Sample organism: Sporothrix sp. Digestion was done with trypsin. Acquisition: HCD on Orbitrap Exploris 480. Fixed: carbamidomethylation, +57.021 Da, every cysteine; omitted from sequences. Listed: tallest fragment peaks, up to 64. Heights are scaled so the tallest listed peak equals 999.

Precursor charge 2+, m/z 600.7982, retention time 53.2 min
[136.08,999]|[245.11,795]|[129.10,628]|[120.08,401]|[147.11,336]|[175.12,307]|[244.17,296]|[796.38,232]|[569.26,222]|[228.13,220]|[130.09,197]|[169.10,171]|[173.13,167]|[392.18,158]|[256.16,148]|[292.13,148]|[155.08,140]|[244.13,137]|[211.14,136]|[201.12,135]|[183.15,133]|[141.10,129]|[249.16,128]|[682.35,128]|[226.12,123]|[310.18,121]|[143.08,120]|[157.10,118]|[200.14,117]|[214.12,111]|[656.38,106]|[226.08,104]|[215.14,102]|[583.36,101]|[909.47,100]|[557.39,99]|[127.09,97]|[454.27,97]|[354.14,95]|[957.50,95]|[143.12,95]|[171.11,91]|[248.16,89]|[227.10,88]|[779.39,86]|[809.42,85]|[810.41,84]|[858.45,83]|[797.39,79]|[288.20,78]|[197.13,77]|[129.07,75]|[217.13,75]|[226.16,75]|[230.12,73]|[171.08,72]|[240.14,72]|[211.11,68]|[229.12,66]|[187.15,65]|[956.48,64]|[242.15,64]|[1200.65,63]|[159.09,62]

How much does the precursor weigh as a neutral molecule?
The expression (m/z − 1.00728) × 2 evaluates to 1199.582 Da.

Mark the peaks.
b2: 129.07
y1-H2O: 129.10
y1-NH3: 130.09
Y immonium: 136.08
y1: 147.11
b3: 292.13
y2: 310.18
y5: 569.26
y6: 682.35
y7: 796.38
y8: 909.47

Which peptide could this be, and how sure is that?
GAYINIGSDYK, probability 99%

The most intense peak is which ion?
The ion at m/z 136.08 is Y immonium, corresponding to the immonium ion of tyrosine.